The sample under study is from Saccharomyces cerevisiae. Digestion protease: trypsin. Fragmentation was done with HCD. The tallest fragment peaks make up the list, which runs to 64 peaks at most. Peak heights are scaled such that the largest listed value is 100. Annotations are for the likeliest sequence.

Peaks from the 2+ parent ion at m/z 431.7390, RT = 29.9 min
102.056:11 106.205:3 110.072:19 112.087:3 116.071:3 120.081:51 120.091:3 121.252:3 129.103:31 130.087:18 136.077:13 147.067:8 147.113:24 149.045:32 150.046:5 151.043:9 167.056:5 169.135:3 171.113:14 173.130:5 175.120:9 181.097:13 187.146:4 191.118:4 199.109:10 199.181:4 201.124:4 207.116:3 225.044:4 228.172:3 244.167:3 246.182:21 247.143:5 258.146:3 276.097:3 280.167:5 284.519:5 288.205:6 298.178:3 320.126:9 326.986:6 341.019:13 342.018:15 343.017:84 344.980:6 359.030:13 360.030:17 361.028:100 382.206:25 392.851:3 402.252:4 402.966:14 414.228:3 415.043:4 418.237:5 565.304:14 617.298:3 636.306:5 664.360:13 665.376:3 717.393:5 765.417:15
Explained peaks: y1 +K at 147.113; y2 +V at 246.182; y4 +GD at 418.237; y5 +F at 565.304; y6 +V at 664.360; y7 +T at 765.417; b2 +PT at 199.109; b3 +V at 298.178; b6 +FGD at 617.298; y1-H2O at 129.103; y1-NH3 at 130.087; y2-H2O at 228.172; b2-H2O at 181.097; b3-H2O at 280.167; a2 at 171.113; internal-FGD at 320.126; immonium F at 120.081
Matches:
* PTVFGDVK (confidence 99%)
Modified residues: none
Theoretical neutral mass: 861.4596 Da
Share of listed intensity explained: 34%
Bond coverage: 6 of 7
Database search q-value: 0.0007
Order not shown by the fragments: G5-D6